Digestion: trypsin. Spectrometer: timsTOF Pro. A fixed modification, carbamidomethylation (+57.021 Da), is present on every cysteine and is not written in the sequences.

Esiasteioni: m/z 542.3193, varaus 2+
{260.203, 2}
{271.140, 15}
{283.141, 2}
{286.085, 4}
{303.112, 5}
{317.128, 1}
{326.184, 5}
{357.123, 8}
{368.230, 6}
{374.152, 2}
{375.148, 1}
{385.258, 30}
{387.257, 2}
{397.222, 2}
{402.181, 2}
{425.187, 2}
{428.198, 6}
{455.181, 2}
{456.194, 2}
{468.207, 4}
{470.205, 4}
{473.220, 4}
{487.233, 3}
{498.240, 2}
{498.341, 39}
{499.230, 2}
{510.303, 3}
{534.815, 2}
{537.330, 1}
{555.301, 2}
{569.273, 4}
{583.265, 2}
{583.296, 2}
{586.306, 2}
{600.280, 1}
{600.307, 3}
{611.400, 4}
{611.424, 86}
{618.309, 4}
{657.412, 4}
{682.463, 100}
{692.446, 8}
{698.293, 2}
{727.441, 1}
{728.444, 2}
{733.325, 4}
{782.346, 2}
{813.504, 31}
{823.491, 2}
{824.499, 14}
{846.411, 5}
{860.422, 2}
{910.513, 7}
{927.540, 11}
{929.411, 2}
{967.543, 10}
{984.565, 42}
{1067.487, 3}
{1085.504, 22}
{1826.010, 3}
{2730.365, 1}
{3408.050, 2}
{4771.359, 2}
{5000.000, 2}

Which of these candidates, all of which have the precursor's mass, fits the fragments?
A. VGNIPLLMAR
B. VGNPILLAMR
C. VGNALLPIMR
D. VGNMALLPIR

D. Matches among the b and y ions: 4 for A, 4 for B, 4 for C and 11 for D.

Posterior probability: 0.99
Ion assignments:
y6 682.463
y5 611.424
y9 984.565
y4 498.341
y7 813.504
y3 385.258
b3 271.140
y8 927.540
y9-NH3 967.543
y8-NH3 910.513
y3-NH3 368.230
int(GNM) 303.112
b5 473.220
b6-NH3 569.273
b6 586.306
b4 402.181
b5-NH3 456.194
int(GNMA) 374.152
int(NMA) 317.128